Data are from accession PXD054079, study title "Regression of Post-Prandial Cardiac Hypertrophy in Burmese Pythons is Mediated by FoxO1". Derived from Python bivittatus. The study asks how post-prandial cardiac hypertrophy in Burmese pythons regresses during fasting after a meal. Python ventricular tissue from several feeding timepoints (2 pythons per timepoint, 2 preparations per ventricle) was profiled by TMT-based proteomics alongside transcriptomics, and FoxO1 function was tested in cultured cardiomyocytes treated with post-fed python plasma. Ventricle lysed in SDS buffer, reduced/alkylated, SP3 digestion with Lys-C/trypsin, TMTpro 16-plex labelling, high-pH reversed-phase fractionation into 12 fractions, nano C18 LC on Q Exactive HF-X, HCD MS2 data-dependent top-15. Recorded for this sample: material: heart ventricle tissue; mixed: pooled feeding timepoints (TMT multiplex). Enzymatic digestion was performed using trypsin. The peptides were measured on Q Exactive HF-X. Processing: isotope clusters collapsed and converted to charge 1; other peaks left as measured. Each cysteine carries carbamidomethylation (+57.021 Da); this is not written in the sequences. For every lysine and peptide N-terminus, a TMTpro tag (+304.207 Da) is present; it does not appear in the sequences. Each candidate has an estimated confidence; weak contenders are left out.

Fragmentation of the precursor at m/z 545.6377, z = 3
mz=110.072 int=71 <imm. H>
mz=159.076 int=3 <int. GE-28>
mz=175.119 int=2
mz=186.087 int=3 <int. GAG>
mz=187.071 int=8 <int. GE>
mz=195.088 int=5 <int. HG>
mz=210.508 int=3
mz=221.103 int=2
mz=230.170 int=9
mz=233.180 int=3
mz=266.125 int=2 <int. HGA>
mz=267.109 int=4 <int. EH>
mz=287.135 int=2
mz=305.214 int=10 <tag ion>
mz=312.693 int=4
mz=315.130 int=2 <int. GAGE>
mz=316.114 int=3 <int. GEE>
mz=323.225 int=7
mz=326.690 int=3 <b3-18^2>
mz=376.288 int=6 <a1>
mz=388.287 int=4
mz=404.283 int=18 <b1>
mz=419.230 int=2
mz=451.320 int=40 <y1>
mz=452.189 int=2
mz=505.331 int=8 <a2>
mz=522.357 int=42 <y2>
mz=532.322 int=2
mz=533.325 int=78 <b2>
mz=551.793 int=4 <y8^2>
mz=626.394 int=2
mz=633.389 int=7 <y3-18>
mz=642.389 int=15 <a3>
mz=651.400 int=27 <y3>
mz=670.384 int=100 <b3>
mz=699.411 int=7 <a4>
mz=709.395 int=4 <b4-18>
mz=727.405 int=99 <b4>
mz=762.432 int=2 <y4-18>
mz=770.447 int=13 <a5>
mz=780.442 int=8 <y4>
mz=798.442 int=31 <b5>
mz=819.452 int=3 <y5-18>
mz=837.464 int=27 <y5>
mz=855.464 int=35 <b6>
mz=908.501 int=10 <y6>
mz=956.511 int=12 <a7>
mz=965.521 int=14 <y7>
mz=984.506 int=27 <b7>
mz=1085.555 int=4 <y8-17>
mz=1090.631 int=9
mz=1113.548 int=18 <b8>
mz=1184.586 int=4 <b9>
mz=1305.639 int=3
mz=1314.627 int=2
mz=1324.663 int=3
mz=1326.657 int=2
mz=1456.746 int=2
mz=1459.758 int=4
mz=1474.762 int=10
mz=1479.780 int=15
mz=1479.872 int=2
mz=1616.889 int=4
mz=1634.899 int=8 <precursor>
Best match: VEHGAGEEAK
Probability: 99%
Calculated monoisotopic mass: 1633.8921 Da
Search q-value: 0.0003
Protein: NAD(P) transhydrogenase, mitochondrial (LOC103052898, A0A9F2NHG5)
Location: 87-96
Precursor neutral mass: 1633.891 Da